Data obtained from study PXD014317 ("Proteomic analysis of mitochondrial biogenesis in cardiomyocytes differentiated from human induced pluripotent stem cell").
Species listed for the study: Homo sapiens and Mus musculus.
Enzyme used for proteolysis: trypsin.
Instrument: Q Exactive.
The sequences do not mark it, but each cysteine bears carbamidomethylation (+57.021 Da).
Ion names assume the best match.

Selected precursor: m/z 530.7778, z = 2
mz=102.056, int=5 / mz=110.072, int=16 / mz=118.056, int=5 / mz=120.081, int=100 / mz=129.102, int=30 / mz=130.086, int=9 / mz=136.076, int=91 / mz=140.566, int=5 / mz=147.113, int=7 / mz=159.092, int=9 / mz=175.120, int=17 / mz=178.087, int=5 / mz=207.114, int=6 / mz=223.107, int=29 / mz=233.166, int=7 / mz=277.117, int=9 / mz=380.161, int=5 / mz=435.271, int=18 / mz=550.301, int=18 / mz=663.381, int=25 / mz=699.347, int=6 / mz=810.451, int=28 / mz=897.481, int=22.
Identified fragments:
| m/z | ion |
|---|---|
| 175.120 | y1 |
| 435.271 | y3 |
| 550.301 | y4 |
| 663.381 | y5 |
| 810.451 | y6 |
| 897.481 | y7 |
| 380.161 | b3-H2O |
| 223.107 | a2 |
| 120.081 | imm F |
| 136.076 | imm Y |
Best candidate: YSFLDLFR (confidence 99%)
Mods: none
Theoretical neutral mass: 1059.5389 Da
Mass error: +2.0 ppm
Intensity explained: 75%
Cleavages seen: 6 of 7
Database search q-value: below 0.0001
Residues whose order the peaks leave open: L6-F7